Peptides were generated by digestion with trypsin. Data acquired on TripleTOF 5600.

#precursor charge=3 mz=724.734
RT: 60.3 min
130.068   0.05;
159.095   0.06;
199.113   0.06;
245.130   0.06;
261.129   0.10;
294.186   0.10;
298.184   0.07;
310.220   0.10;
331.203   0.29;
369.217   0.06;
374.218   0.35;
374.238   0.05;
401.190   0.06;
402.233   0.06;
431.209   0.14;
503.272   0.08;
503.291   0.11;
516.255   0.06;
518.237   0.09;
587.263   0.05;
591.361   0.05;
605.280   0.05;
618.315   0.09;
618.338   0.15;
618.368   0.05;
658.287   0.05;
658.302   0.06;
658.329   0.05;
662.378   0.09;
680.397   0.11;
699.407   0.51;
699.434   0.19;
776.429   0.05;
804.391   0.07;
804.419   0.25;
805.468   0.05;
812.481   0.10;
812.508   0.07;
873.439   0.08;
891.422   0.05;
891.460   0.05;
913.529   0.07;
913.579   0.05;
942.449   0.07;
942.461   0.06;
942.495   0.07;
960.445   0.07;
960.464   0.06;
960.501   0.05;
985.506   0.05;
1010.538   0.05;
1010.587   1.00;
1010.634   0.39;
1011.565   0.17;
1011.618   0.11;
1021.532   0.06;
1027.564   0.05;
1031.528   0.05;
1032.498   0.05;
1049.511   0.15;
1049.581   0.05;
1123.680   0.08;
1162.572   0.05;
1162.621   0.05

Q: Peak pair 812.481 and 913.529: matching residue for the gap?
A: The interval measures 101.048 and matches threonine (T), residue mass 101.048.

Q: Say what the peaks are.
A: y3 (331.203), y4 (402.233), y5 (503.291), y7 (699.407), y8 (812.481), y9 (913.529), y10 (1010.587), y11 (1123.680), b2 (261.129), b3 (374.218), b5 (618.338), b6 (804.419), b7 (891.460), b9 (1049.511), b10 (1162.621), b3-CH4SO (310.220), b7-H2O (873.439), b8-H2O (960.464), b9-H2O (1031.528), a6 (776.429), a9 (1021.532), int. PT (199.113), int. PF (245.130), int. PVT (298.184), int. SALP (369.217), int. PFW (431.209), int. PFWS (518.237), int. PFWSS (605.280), imm. W (159.095)

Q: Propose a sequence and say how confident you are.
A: M(+15.99)LLPFWSSALPTLPVTAPSK
Confidence: 99%

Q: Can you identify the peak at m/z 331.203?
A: It is y3 at m/z 331.203: the last 3 residues (PSK), charge 1+.